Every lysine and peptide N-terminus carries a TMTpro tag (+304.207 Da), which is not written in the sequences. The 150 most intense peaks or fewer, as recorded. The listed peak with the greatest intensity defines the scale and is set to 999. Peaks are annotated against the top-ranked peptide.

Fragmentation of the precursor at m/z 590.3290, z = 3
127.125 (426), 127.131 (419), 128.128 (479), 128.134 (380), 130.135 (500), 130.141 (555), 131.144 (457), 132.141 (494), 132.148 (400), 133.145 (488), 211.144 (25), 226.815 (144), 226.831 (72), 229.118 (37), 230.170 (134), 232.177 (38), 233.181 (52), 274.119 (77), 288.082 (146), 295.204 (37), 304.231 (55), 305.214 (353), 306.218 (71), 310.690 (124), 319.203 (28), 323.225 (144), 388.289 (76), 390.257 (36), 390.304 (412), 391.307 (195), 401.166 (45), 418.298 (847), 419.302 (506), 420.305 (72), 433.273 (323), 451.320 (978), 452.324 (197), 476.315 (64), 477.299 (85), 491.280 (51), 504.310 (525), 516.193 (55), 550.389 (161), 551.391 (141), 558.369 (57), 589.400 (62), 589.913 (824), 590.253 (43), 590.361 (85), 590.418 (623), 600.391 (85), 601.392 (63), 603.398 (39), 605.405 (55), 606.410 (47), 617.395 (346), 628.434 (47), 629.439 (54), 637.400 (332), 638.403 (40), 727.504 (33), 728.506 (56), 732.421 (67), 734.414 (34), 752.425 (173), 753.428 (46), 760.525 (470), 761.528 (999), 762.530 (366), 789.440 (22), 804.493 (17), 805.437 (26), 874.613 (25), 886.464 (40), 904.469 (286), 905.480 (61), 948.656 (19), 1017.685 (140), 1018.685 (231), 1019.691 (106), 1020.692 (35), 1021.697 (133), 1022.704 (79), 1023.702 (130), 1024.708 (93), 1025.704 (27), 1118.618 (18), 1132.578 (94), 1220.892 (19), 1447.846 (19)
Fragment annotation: 451.320 = y1 +K | 637.400 = y2 +W | 319.203 = y2++ | 752.425 = y3 +D | 433.273 = b1 +Q | 504.310 = b2 +A | 617.395 = b3 +I | 732.421 = b4 +N[Deamidated] | 789.440 = b5 +G | 904.469 = b6 +D | 1132.578 = b8 +LD | 310.690 = y2-NH3++ | 734.414 = y3-H2O | 886.464 = b6-H2O | 476.315 = a2 | 288.082 = internal-N[Deamidated]GD | 401.166 = internal-IN[Deamidated]GD | 305.214 = whole tag | 127.125 = reporter | 127.131 = reporter | 128.128 = reporter | 128.134 = reporter | 130.135 = reporter | 130.141 = reporter | 131.144 = reporter | 132.141 = reporter | 132.148 = reporter | 133.145 = reporter | 306.218 = whole tag 13C | 452.324 = y1 13C | 638.403 = y2 13C | 753.428 = y3 13C | 905.480 = b6 13C
Putative peptide: QAIN[Deamidated]GDLDWK
Probability correct: 99%
PTMs: deamidation on N4
Molecular formula: C67[13C]14H127N15[15N]4O24
Calculated monoisotopic mass: 1767.9652 Da
Precursor error: -0.0 ppm
Backbone bonds with an ion: 9 of 9
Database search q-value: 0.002
Precursor neutral mass: 1767.965 Da
Residues the ladder does not order: none

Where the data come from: Protein digestion was performed with trypsin. Instrument for these spectra: Orbitrap Fusion Lumos.